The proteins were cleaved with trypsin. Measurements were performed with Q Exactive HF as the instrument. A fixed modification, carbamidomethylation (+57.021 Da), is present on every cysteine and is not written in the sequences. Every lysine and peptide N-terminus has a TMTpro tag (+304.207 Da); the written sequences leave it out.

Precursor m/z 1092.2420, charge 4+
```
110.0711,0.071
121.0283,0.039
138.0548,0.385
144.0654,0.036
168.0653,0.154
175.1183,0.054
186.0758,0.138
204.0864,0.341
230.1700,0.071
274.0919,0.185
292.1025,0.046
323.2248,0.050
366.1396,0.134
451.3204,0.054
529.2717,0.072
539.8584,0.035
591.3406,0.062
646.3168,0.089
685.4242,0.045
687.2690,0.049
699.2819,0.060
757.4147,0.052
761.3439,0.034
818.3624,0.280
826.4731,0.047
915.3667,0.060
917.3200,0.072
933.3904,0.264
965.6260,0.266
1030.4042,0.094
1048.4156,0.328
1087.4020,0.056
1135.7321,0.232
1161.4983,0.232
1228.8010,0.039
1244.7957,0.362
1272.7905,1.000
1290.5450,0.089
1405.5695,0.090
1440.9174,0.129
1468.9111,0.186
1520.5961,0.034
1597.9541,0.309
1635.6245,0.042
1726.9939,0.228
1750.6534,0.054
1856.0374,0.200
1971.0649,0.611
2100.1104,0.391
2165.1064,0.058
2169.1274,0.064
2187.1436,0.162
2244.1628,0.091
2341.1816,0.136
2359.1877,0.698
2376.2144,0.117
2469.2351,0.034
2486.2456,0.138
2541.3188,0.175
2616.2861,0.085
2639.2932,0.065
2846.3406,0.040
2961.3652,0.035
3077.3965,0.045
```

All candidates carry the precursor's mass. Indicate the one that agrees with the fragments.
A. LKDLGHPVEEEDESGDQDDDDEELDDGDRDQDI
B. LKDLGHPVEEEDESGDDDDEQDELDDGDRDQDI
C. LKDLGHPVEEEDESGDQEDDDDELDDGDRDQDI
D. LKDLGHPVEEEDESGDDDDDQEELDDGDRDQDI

C, LKDLGHPVEEEDESGDQEDDDDELDDGDRDQDI. Matched b and y ions: 21 for A, 23 for B, 28 for C and 21 for D.

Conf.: 99%
Interpreted peaks: H immonium = 110.0711, b4^2 = 539.8584, y5 = 646.3168, b7^2 = 685.4242, int(PVEEED) = 699.2819, y6 = 761.3439, y7 = 818.3624, y8 = 933.3904, b3 = 965.6260, y9-H2O = 1030.4042, y9 = 1048.4156, b5 = 1135.7321, y10 = 1161.4983, a6 = 1244.7957, b6 = 1272.7905, y11 = 1290.5450, y12 = 1405.5695, a8 = 1440.9174, b8 = 1468.9111, y13 = 1520.5961, b9 = 1597.9541, y14 = 1635.6245, b10 = 1726.9939, y15 = 1750.6534, b11 = 1856.0374, b12 = 1971.0649, b13 = 2100.1104, b14-H2O = 2169.1274, b14 = 2187.1436, b15 = 2244.1628, b16-H2O = 2341.1816, b16 = 2359.1877, b17-H2O = 2469.2351, b18 = 2616.2861, b20 = 2846.3406, b21 = 2961.3652